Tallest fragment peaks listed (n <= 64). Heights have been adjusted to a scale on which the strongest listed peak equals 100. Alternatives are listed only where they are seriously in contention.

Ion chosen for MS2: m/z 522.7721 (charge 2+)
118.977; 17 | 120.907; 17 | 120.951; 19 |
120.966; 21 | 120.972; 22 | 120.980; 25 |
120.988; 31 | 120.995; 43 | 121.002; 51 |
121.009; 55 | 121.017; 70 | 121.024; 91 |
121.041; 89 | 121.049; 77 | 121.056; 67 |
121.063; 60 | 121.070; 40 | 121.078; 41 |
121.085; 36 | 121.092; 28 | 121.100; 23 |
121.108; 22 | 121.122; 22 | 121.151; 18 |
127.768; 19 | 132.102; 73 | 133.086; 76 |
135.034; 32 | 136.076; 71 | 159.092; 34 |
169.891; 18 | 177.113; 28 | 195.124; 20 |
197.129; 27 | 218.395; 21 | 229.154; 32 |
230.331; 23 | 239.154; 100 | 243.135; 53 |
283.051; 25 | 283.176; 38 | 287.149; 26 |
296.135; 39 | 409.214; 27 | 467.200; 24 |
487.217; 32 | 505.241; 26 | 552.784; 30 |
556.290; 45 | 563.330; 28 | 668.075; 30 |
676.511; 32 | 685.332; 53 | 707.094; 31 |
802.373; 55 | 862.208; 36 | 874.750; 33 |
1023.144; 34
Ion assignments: y1+ 132.102, y2-H2O+ 243.135, b3+ 296.135, b5+ 556.290, b6+ 685.332
Potential peptides:
#1 SAHLFEVEL, good
Mods: none
Precursor error: +0.8 ppm
Matched intensity: 12%
Backbone bonds with an ion: 4 of 8
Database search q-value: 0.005
Protein match: Serine/threonine-protein kinase 11-interacting protein (STK11IP, Q8N1F8)
Location: 563-571
Taxon: Homo sapiens

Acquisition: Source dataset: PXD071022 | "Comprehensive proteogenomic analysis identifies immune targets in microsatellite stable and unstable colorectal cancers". Species: Homo sapiens. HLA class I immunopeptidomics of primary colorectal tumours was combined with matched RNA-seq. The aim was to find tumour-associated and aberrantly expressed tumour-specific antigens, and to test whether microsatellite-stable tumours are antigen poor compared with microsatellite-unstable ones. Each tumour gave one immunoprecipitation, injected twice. The sample: material: primary tumor tissue (rectum); clinical group: rectum adenocarcinoma; extract: HLA class I peptides (W6/32 immunoprecipitation). Which protease was used? None; the peptides were measured undigested. Note that the instrument was Orbitrap Ascend.